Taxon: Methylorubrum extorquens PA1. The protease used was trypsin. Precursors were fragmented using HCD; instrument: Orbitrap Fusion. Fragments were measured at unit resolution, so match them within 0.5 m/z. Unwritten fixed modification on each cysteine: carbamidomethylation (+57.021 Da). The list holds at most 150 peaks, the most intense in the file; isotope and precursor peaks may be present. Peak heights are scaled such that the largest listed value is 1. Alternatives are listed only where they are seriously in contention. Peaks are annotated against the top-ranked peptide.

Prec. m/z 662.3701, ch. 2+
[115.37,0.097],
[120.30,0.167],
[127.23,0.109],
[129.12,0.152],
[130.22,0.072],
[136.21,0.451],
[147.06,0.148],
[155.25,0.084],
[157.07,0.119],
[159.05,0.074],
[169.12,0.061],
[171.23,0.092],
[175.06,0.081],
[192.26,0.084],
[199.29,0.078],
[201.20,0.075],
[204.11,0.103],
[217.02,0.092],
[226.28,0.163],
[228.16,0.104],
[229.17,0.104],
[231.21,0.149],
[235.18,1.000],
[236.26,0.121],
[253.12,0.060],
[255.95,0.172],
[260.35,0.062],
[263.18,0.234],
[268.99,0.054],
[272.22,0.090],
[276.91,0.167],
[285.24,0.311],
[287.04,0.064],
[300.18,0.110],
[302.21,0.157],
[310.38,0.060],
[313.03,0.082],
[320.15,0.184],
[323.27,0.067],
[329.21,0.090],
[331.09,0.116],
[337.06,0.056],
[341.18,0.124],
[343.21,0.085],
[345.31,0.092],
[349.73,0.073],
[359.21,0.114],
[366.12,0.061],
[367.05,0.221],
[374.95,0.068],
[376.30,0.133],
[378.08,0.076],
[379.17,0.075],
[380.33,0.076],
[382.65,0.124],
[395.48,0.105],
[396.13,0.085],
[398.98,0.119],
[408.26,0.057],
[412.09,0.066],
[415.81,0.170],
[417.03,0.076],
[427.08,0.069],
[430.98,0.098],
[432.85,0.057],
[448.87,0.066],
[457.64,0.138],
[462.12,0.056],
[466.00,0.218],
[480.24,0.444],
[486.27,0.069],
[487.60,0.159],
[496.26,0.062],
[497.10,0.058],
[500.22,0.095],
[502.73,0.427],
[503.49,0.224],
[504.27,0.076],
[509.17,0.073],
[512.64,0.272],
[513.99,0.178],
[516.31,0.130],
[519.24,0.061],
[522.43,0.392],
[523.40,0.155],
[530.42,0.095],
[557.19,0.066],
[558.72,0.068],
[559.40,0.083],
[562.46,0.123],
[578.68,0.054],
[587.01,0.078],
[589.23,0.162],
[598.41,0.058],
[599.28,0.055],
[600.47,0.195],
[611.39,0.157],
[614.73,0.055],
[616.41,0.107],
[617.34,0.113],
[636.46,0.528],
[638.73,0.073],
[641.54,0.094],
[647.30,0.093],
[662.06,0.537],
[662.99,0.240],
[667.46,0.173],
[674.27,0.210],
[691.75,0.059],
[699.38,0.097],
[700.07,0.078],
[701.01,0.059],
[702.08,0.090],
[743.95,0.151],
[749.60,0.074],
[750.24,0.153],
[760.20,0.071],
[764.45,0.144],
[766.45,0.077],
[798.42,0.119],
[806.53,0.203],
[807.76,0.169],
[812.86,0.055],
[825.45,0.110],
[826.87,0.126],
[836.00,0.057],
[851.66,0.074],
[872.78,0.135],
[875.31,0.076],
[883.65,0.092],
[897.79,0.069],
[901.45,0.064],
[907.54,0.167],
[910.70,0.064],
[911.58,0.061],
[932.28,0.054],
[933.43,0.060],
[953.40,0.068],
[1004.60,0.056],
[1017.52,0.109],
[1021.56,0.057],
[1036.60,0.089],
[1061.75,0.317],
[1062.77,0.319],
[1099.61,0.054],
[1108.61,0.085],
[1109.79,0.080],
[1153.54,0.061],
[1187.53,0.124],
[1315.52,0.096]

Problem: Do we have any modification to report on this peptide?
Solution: No, none.

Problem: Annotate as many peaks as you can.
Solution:
- y(1), 147.06
- y(2), 204.11
- y(3), 367.05
- y(4), 480.24
- y(6), 636.46
- y(7), 749.60
- y(8), 806.53
- y(9), 907.54
- y(10), 1004.60
- y(10)^2+, 502.73
- y(11), 1061.75
- b(2), 263.18
- b(3), 320.15
- y(1)-18, 129.12
- y(11)-18^2+, 522.43
- b(3)-18, 302.21
- b(5)-18, 500.22
- b(6)-18, 557.19
- a(2), 235.18
- imm. Y, 136.21

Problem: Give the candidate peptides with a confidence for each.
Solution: VYGPTGIGVLYGK
Match confidence: very strong

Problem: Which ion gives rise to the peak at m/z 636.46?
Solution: The peak at m/z 636.46 comes from y(6), that is, the last 6 residues (GVLYGK), charge 1+.

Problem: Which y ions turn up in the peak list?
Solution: y1, y2, y3, y4, y6, y7, y8, y9, y10 and y11.